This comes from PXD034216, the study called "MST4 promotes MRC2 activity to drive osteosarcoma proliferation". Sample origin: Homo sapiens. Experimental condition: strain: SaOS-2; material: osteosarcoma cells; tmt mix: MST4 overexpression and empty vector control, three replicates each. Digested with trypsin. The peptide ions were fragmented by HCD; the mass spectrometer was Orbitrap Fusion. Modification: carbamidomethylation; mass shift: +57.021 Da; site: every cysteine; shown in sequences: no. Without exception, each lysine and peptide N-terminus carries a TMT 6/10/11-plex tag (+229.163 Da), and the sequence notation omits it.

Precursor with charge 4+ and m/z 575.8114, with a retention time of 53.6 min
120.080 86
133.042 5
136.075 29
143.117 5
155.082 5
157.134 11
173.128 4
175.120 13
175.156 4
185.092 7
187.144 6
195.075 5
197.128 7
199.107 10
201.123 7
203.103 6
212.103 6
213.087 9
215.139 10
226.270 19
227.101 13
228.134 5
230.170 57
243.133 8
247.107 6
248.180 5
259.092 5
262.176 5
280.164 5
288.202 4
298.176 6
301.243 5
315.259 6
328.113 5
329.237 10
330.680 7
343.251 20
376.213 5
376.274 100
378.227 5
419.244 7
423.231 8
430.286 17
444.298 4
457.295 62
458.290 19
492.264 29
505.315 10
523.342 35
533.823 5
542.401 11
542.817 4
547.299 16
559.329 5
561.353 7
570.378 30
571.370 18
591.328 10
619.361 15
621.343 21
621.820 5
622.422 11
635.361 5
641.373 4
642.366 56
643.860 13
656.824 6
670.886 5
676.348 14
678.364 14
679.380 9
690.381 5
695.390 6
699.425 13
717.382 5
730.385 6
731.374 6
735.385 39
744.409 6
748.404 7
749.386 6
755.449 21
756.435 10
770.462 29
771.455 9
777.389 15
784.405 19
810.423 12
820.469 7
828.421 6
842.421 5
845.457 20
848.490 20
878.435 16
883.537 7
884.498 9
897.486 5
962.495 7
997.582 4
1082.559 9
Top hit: VTPDIEESLLEPENEK - almost certain, 99%
Modified residues: only the fixed ones
Error: -1.6 ppm
Share of listed intensity explained: 26%
Backbone bonds with an ion: 10 of 15
Protein: Scaffold attachment factor B2 (SAFB2, Q14151)
Location: 200-215
Species: Homo sapiens
Observed mass: 2299.216 Da
Order not fixed by the main ion series: P3-D4, E7-E11
Peak labels: 376.274 = y(1)+; 230.170 = cleaved tag; 642.366 = b(4)+; 755.449 = b(5)+; 845.457 = y(5)+; 430.286 = b(2)+; 619.361 = y(3)+; 329.237 = b(1)+; 505.315 = y(2)+; 1082.559 = b(8)-H2O+; 884.498 = b(6)+; 423.231 = y(5)++; 748.404 = y(4)+; 731.374 = y(4)-NH3+; 301.243 = a(1)+